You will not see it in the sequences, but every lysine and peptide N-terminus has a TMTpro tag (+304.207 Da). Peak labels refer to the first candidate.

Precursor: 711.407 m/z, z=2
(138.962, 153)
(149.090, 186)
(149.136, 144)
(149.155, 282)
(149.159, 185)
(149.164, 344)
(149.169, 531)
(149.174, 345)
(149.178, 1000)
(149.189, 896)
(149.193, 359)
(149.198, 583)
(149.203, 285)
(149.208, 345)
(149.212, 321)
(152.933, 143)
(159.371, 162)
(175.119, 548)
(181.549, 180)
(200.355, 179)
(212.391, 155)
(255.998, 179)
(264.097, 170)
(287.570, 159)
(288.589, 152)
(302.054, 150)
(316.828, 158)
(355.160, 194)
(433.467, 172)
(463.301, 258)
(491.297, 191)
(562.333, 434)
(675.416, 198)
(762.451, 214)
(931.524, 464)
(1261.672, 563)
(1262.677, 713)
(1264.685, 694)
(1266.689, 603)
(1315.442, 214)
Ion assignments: y1 +R (175.119) | y9 (931.524) | b1 +W (491.297) | b2 +A (562.333) | b3 +L (675.416) | b4 +S (762.451) | a1 (463.301)
Best match: WALSPSSTLR 99%
Modified residues: only the fixed ones; Intensity explained: 17%; Cleavages seen: 5 of 9; Source protein: Protein-arginine deiminase type-2 (Padi2, Q08642); Location: 77-86; Organism: Mus musculus; Measured neutral mass: 1420.799 Da; Order taken from the database: P5-L9

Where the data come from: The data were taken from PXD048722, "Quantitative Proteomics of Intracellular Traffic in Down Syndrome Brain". Taxon: Mus musculus. The sample: strain: Ts65Dn x B6C3F1 offspring; material: cerebral cortex synaptic fraction; extract: Triton-insoluble synaptic fraction. Digest: trypsin. Instrument = Orbitrap Fusion.